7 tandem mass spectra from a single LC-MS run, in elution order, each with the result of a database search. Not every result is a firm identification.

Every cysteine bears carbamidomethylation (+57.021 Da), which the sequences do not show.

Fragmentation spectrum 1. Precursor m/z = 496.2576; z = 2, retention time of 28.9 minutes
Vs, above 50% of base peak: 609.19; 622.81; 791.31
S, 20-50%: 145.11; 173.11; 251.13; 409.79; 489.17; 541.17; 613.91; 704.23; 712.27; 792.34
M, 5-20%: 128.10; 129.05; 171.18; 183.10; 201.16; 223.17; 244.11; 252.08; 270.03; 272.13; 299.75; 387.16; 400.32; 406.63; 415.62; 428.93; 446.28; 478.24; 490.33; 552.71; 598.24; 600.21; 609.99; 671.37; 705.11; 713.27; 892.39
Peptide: VTSYGGELR[Label:13C(6)15N(4)] 99%
Identified fragments:
  173.11 a2
  183.10 b2-H2O
  201.16 b2
  270.03 b3-H2O
  541.17 y5
  704.23 y6
  705.11 y6 M+1
  791.31 y7
  792.34 y7 M+1
  892.39 y8

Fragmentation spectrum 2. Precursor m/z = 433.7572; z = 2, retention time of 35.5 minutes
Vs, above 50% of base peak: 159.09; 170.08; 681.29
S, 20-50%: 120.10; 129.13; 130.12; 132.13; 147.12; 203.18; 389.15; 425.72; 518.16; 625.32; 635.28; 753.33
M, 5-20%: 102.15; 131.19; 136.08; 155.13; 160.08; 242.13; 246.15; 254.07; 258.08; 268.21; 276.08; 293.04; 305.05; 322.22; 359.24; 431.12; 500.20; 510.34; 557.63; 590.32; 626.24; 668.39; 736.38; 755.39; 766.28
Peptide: LQDLELK[Label:13C(6)15N(2)] 99%
Identified fragments:
  155.13 y1
  242.13 b2
  268.21 y2
  425.72 prec-NH3++
  510.34 y4
  625.32 y5
  626.24 y5 M+1
  736.38 y6-NH3
  753.33 y6

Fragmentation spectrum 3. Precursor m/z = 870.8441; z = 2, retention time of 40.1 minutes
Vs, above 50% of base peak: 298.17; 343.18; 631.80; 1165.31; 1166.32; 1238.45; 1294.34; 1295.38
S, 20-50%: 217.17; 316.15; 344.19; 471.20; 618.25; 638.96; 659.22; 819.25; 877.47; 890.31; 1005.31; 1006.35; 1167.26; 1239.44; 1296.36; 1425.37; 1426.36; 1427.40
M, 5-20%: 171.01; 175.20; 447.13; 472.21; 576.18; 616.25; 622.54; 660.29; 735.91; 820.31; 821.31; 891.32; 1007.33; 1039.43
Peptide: N[Deamidated]TVMECDACGMQPAR 98%
Identified fragments:
  175.20 y1
  217.17 b2
  316.15 b3
  343.18 y3
  447.13 b4
  471.20 y4
  472.21 y4 M+1
  576.18 b5
  659.22 y6
  660.29 y6 M+1
  819.25 y7
  820.31 y7 M+1
  890.31 y8
  891.32 y8 M+1
  1005.31 y9
  1006.35 y9 M+1
  1165.31 y10
  1166.32 y10 M+1
  1294.34 y11
  1295.38 y11 M+1
  1425.37 y12
  1426.36 y12 M+1

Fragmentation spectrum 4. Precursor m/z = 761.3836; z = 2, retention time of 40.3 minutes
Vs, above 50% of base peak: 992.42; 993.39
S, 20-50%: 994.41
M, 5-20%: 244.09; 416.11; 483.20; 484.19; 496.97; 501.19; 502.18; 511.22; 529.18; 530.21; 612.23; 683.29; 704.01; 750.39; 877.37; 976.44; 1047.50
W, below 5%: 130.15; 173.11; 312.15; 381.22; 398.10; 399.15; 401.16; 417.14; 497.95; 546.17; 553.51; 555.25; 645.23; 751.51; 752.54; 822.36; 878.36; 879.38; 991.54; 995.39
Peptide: DPEGFVGHPVNAFK[Label:13C(6)15N(2)] 75%
Identified fragments:
  381.22 b4-H2O
  529.18 b5-NH3
  530.21 b5-NH3 M+1
  546.17 b5
  645.23 b6
  683.29 y6
  704.01 y13++
  877.37 y8
  878.36 y8 M+1
  976.44 y9

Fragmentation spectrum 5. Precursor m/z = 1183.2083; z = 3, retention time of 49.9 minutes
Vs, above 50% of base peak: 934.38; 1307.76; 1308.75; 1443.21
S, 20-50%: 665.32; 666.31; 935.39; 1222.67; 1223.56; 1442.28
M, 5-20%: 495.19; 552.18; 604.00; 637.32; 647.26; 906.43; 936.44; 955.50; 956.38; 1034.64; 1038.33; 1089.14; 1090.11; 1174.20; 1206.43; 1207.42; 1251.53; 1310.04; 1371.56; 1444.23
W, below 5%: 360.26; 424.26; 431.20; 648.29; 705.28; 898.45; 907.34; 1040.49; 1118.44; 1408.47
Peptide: GPP[Oxidation]GVAGIP[Oxidation]GVP[Oxidation]GPP[Oxidation]GPP[Oxidation]GPP[Oxidation]GFCEPASCTMQAGQR 35%
Identified fragments:
  360.26 y3
  424.26 b5
  431.20 y4
  495.19 b6
  552.18 b7
  637.32 a8
  647.26 b8-H2O
  648.29 b8-H2O M+1
  665.32 b8
  666.31 b8 M+1
  906.43 a11
  934.38 b11
  935.39 b11 M+1
  955.50 y17++
  1038.33 y9
  1040.49 y19++
  1089.14 y20++
  1174.20 y22++
  1206.43 y11
  1207.42 y11 M+1
  1222.67 y23++
  1251.53 y24++
  1307.76 y25++
  1371.56 b16
  1442.28 y28++

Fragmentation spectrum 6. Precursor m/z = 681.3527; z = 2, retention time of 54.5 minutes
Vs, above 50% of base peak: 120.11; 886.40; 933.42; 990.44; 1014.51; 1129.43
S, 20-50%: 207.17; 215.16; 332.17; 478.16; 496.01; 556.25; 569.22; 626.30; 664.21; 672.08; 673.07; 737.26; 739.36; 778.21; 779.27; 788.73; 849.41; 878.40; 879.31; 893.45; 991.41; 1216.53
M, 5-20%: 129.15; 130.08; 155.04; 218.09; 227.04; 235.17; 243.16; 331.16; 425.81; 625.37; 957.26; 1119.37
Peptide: ELEPGVEYFIR[Label:13C(6)15N(4)] 45%
Identified fragments:
  120.11 imm. F
  215.16 a2
  243.16 b2
  496.01 y8++
  625.37 b6
  672.08 prec-H2O++
  737.26 y5
  893.45 y7
  990.44 y8
  991.41 y8 M+1
  1119.37 y9

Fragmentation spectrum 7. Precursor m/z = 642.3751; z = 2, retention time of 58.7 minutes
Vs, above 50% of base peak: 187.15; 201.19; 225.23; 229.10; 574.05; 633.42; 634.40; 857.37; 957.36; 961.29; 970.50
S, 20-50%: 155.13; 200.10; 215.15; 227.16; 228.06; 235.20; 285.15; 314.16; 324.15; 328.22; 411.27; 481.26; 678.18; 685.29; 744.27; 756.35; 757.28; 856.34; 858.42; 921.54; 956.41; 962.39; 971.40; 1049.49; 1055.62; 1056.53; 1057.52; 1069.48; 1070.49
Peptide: DIVTVANAVFVK[Label:13C(6)15N(2)] 65%
Identified fragments:
  155.13 y1
  201.19 a2
  229.10 b2
  328.22 b3
  633.42 prec-H2O++
  685.29 y6
  756.35 y7
  956.41 y9
  1055.62 y10

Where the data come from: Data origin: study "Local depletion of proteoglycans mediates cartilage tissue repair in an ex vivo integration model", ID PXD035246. The sample is from Sus scrofa domesticus. Porcine articular cartilage explants were injured (cut) or left uninjured and cultured to study how damaged cartilage surfaces integrate. Newly synthesized proteins were labelled by pulsed SILAC (heavy arginine and lysine for 7 days after a light pre-culture) and the integration tissue was analysed by proteomics. Sample conditions: material: articular cartilage explant; medium: SILAC DMEM with 10% dialyzed FBS, heavy arginine and lysine. Enzymatic digestion was performed using trypsin. MS2 spectra: HCD, acquired on Orbitrap Fusion Lumos. Fragments were measured at unit resolution, so match them within 0.5 m/z.